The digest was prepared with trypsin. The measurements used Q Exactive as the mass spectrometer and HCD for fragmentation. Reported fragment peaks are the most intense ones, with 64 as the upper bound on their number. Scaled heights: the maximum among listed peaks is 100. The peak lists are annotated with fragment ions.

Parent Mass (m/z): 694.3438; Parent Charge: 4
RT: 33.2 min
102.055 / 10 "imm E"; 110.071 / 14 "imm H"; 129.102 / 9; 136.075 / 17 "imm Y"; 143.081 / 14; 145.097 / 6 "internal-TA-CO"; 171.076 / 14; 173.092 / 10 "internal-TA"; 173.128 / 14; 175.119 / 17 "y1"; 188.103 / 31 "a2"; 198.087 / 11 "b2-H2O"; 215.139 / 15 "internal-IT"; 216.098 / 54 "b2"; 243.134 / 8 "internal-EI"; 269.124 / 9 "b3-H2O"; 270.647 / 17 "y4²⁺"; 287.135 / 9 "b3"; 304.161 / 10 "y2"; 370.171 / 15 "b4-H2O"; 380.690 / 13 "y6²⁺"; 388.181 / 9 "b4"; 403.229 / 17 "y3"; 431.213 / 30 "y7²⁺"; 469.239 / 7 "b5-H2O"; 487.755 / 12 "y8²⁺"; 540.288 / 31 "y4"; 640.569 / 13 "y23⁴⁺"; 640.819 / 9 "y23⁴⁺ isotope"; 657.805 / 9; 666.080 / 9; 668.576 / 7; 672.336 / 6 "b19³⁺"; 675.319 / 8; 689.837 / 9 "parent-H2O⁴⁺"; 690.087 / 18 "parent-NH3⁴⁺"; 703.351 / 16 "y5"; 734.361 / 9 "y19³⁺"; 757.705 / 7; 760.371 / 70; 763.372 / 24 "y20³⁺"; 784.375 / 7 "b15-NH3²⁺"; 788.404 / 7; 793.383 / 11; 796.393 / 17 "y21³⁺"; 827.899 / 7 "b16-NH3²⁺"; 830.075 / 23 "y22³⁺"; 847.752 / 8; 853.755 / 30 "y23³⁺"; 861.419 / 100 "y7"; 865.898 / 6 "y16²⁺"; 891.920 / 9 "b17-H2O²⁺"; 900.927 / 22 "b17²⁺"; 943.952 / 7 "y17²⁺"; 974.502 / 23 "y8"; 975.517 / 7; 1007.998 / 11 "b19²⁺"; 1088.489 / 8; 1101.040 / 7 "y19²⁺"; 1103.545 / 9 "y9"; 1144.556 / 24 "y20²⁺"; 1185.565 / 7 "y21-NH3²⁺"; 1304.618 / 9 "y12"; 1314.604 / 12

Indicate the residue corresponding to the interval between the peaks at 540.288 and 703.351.
For a gap of 163.063, the match is tyrosine (Y), with residue mass 163.063.

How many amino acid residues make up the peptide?
The peptide is 25 residues long.

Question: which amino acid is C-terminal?
R (arginine).

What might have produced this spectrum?
  NTATVSWKRPVDDGGSEITGYHVER, probability 0.99